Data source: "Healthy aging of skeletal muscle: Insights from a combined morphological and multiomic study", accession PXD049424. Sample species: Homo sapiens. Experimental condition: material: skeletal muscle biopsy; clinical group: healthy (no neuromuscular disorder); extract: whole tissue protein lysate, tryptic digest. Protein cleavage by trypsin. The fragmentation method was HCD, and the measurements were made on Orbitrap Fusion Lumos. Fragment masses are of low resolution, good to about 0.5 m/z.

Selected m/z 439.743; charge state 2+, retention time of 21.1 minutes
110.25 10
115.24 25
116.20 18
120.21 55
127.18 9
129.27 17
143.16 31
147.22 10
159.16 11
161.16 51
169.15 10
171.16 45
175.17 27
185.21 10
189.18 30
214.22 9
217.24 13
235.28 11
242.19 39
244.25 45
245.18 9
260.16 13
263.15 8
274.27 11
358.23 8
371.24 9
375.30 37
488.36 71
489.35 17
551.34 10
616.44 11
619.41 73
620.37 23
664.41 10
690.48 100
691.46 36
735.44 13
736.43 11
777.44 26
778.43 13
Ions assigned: a2+ at 161.16; b2-H2O+ at 171.16; y1+ at 175.17; b2+ at 189.18; b3-H2O+ at 242.19; b3+ at 260.16; y2+ at 274.27; y3-NH3+ at 358.23; y3+ at 375.30; y4+ at 488.36; y4+ M+1 at 489.35; y5+ at 619.41; y5+ M+1 at 620.37; y6+ at 690.48; y6+ M+1 at 691.46; y7+ at 777.44; y7+ M+1 at 778.43
Call: TSAMLTVR
Certainty: confident, 99%
Molecular formula: C36H67N11O12S | Share of listed intensity explained: 63% | Bonds covered: 7 of 7 | Protein match: Obscurin (OBSCN, Q5VST9) | Protein's organism: Homo sapiens | Precursor neutral mass: 877.471 Da | Order not shown by the fragments: none